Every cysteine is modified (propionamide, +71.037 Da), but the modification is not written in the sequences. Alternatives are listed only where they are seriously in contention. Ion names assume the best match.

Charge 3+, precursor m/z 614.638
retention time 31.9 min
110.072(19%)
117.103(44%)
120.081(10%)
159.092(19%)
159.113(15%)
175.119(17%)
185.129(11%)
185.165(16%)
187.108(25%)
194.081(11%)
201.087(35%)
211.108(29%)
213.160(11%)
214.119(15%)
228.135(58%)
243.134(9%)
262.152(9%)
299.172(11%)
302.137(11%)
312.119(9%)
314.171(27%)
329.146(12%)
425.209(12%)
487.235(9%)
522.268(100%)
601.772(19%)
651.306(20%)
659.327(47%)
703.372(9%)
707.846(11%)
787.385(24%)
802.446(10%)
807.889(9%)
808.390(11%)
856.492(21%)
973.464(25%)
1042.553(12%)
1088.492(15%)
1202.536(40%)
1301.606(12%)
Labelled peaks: 175.119 -> y1 +R, 262.152 -> y2 +S, 522.268 -> y4 +PY, 659.327 -> y5 +H, 787.385 -> y6 +Q, 973.464 -> y7 +W, 487.235 -> y7²⁺, 1088.492 -> y8 +D, 1202.536 -> y9 +N, 601.772 -> y9²⁺, 1301.606 -> y10 +V, 651.306 -> y10²⁺, 707.846 -> y11²⁺ +L, 807.889 -> y13²⁺ +AE, 228.135 -> b2 +VQ, 299.172 -> b3 +A, 211.108 -> b2-NH3, 185.165 -> int LV-CO, 201.087 -> int AE, 213.160 -> int LV, 214.119 -> int VN, 243.134 -> int EL, 314.171 -> int AEL, 329.146 -> int QAE, 110.072 -> H immonium, 159.092 -> W immonium, 808.390 -> y13²⁺ isotope
Best hit: VQAELVNDWQHPYSR (confidence 99%)
Chemical formula: C82H120N24O25; Monoisotopic mass: 1840.8856 Da; Matched intensity: 76%; Bond coverage: 12 of 14; Residues whose order the peaks leave open: V1-Q2, P12-Y13

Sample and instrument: Digestion protease: trypsin. These spectra were measured on Q Exactive.